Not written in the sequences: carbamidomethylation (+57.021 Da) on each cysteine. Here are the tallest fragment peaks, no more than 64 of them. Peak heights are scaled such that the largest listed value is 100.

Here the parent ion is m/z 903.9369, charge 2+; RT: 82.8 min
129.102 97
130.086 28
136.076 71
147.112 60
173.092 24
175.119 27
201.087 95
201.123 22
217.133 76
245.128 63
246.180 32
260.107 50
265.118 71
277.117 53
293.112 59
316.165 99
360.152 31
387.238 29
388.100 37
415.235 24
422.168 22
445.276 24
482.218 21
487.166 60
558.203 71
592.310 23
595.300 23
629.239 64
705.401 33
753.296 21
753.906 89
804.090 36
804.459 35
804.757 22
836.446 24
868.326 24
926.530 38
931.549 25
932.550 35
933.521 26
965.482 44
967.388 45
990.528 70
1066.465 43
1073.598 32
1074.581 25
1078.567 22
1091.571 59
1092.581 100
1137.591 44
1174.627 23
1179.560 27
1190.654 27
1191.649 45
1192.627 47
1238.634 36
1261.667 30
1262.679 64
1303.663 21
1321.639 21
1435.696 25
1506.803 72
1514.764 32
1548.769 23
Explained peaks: 129.10 [y1-H2O]; 130.09 [y1-NH3]; 136.08 [immonium Y]; 147.11 [y1]; 246.18 [y2]; 265.12 [a2]; 293.11 [b2]; 422.17 [b3-H2O]; 445.28 [y4]; 592.31 [y5]; 705.40 [y6]; 804.46 [y7]; 926.53 [y9-CH4SO]; 990.53 [y9]; 1073.60 [y10-CH4SO]; 1137.59 [y10]; 1238.63 [y11]; 1514.76 [y13]
Candidate: EYFETFGEVLM(+15.99)AQVK
Estimated confidence: almost certain
Next best: none close
PTMs: oxidation on M11; Elemental formula: C83H123N17O26S; Backbone bonds with an ion: 10 of 14; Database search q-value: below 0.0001; Neutral mass: 1805.859 Da

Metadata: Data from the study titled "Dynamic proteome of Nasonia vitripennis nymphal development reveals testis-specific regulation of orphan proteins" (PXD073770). The specimen is from Nasonia vitripennis. Digestion: trypsin. Data were collected on Q Exactive HF.